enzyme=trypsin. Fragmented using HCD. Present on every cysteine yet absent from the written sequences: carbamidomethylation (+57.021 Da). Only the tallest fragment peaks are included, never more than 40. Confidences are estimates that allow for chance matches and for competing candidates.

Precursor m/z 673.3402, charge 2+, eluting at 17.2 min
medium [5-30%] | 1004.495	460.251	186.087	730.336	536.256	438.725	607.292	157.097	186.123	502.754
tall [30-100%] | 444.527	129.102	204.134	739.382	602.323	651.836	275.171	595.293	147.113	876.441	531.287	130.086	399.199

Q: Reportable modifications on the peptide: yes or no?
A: Yes. Modification list: carbamylation on the N-terminus.

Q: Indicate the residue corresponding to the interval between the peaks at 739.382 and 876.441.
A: For a gap of 137.059, the match is histidine (H), with residue mass 137.059.

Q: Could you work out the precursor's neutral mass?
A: (m/z − 1.00728) × 2 = 1344.666 Da.

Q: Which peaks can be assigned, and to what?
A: 129.102 is a1, 204.134 is y2, 739.382 is y8, 602.323 is y7, 275.171 is y3, 595.293 is y13++, 147.113 is y1, 876.441 is y9, 531.287 is y6, 130.086 is y1-NH3, 399.199 is b4, 1004.495 is y11, 460.251 is y5, 186.087 is int. GQ, 536.256 is b11++, 438.725 is y9++, 607.292 is b6, 157.097 is b1, 186.123 is a2, 502.754 is y11++

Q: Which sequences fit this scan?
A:
  [Carbamyl]-LGQGAHHAAGQAGK - almost certain

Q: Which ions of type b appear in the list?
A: b1, b4, b6 and b11.

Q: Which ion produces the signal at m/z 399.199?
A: Ion b4 is the peak at m/z 399.199: the first 4 residues (LGQG), charge 1+.

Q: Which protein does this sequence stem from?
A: Suprabasin (SBSN, Q6UWP8), residues 512 to 525.

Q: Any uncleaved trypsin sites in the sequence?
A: Zero.